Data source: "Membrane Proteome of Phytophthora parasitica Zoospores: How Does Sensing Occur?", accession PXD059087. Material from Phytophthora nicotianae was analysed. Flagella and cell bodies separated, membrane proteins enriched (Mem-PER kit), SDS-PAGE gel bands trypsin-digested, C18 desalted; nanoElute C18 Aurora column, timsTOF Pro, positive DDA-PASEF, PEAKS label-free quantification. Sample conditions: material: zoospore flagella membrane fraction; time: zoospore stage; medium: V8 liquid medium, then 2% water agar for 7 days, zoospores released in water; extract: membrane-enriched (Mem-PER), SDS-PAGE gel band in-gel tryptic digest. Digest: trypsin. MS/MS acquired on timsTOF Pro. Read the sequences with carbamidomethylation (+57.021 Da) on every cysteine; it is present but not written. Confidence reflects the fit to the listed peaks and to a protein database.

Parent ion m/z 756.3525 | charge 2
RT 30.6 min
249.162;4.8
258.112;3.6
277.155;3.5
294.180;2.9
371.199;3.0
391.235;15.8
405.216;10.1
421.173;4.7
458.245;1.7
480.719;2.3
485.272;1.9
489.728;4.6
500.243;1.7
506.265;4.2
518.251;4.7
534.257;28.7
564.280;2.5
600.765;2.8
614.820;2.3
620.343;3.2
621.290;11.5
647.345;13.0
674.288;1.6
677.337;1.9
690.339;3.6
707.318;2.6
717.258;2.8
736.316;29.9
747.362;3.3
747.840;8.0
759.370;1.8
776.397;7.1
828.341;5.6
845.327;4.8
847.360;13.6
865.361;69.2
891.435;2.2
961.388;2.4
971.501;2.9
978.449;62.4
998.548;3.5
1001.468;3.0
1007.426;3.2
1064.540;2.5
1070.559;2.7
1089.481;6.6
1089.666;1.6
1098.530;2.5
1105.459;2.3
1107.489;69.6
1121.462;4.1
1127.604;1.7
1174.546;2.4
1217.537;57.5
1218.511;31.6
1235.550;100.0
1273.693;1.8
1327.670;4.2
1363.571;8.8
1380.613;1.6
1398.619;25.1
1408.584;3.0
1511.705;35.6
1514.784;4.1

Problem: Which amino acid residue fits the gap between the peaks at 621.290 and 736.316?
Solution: The gap comes to 115.026. The residue that fits is aspartate (D), residue mass 115.027.

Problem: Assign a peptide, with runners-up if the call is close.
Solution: LYQELEDDDPFK
Estimated probability: 99%
Next best: none

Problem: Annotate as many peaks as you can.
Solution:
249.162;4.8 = a2
258.112;3.6 = int. QE
277.155;3.5 = b2
294.180;2.9 = y2
371.199;3.0 = unknown
391.235;15.8 = y3
405.216;10.1 = b3
421.173;4.7 = int. YQE
458.245;1.7 = unknown
480.719;2.3 = y8-H2O^2+
485.272;1.9 = unknown
489.728;4.6 = y8^2+
500.243;1.7 = unknown
506.265;4.2 = y4
518.251;4.7 = unknown
534.257;28.7 = b4
564.280;2.5 = unknown
600.765;2.8 = unknown
614.820;2.3 = unknown
620.343;3.2 = unknown
621.290;11.5 = y5
647.345;13.0 = b5
674.288;1.6 = unknown
677.337;1.9 = unknown
690.339;3.6 = unknown
707.318;2.6 = unknown
717.258;2.8 = unknown
736.316;29.9 = y6
747.362;3.3 = unknown
747.840;8.0 = precursor-NH3^2+
759.370;1.8 = b6-NH3
776.397;7.1 = b6
828.341;5.6 = unknown
845.327;4.8 = unknown
847.360;13.6 = y7-H2O
865.361;69.2 = y7
891.435;2.2 = unknown
961.388;2.4 = unknown
971.501;2.9 = unknown
978.449;62.4 = y8
998.548;3.5 = unknown
1001.468;3.0 = unknown
1007.426;3.2 = unknown
1064.540;2.5 = unknown
1070.559;2.7 = unknown
1089.481;6.6 = y9-H2O
1089.666;1.6 = unknown
1098.530;2.5 = unknown
1105.459;2.3 = unknown
1107.489;69.6 = y9
1121.462;4.1 = b9
1127.604;1.7 = unknown
1174.546;2.4 = unknown
1217.537;57.5 = y10-H2O
1218.511;31.6 = b10
1235.550;100.0 = y10
1273.693;1.8 = unknown
1327.670;4.2 = unknown
1363.571;8.8 = unknown
1380.613;1.6 = y11-H2O
1398.619;25.1 = y11
1408.584;3.0 = unknown
1511.705;35.6 = precursor
1514.784;4.1 = unknown

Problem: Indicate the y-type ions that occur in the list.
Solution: y2, y3, y4, y5, y6, y7, y8, y9, y10 and y11.